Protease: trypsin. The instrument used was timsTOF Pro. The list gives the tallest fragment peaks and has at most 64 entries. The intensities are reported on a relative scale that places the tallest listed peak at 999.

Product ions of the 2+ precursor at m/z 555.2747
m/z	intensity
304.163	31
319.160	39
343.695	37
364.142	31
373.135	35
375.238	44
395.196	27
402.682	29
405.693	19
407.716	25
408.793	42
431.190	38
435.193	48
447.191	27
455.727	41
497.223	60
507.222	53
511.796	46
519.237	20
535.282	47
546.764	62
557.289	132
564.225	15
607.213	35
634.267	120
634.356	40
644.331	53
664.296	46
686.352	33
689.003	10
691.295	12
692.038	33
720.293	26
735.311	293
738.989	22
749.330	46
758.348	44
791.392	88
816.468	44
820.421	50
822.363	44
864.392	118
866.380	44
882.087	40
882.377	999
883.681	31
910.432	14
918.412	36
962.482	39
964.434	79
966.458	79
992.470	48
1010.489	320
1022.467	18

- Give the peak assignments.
  y3 +GDK 319.160; y5 +AE 519.237; y6 +D 634.267; y7 +T 735.311; y8 +F 882.377; y9 +K 1010.489; b3 +VKF 375.238; b7 791.392; y9-H2O 992.470; y9-NH3++ 497.223; b6-H2O 644.331; p-NH3++ 546.764; internal DAEG 373.135

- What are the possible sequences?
  VKFTDAEGDK
Assignment confidence: 99%
Competing matches: none close

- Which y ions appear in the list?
  y3, y5, y6, y7, y8 and y9.

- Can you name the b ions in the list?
  b3 and b7.

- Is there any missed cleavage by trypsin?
  Count: 1. Location: after K2.